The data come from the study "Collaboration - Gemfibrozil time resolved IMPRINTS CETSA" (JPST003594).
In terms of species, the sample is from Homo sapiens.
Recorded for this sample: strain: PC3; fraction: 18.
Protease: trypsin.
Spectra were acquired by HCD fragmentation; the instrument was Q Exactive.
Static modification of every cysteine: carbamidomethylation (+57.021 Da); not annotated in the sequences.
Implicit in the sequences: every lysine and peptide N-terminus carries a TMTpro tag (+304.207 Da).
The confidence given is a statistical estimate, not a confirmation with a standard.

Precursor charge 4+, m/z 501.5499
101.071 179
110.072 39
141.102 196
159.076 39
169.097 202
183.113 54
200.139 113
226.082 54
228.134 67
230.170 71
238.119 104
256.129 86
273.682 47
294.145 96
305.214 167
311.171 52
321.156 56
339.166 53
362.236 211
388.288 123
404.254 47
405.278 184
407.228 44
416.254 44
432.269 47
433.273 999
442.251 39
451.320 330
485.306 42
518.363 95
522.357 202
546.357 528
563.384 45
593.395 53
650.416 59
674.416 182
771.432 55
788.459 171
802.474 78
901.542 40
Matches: no confident match